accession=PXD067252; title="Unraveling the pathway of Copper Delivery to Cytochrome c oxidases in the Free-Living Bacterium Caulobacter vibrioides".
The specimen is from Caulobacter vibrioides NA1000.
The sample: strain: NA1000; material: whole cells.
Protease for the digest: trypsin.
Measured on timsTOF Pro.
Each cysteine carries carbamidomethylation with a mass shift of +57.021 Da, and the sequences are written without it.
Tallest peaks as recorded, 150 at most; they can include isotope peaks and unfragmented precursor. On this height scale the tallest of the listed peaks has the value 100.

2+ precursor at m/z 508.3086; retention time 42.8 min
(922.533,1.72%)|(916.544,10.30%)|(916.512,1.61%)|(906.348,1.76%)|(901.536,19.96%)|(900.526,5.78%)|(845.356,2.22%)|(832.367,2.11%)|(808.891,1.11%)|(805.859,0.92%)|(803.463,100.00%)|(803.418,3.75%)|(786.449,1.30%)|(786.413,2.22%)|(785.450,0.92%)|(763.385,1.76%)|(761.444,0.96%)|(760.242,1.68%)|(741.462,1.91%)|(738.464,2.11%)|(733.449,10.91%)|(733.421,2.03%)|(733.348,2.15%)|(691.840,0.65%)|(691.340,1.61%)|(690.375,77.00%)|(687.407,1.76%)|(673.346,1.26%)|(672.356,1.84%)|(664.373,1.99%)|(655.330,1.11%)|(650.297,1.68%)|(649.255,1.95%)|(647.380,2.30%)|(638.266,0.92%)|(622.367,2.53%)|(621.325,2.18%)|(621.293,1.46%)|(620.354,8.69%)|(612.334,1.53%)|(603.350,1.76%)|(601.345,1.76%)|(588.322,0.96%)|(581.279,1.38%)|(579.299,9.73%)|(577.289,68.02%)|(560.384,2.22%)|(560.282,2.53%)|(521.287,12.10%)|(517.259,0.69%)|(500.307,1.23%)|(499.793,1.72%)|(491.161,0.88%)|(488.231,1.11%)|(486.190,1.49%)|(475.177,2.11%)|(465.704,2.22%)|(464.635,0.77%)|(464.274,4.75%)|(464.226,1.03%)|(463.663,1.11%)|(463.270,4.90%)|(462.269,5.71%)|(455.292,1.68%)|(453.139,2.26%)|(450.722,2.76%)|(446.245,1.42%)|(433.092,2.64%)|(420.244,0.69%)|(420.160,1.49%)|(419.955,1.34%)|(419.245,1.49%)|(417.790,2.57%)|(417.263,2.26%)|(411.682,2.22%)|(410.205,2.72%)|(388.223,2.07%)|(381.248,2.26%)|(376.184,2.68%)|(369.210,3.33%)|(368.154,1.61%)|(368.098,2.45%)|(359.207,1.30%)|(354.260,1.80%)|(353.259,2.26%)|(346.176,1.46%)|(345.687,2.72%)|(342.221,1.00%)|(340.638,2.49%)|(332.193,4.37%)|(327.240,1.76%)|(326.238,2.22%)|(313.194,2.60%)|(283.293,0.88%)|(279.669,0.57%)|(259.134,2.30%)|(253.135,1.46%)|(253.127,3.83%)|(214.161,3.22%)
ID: VIIPFDRR [0.55] / something unlisted [0.45]
Neutral mass: 1014.603 Da
Peak assignments: 446.245 = y3; 690.375 = y5; 345.687 = y5 2+; 803.463 = y6; 916.544 = y7; 326.238 = b3; 672.356 = y5-H2O; 673.346 = y5-NH3; 785.450 = y6-H2O; 786.413 = y6-NH3; 499.793 = precursor-NH3 2+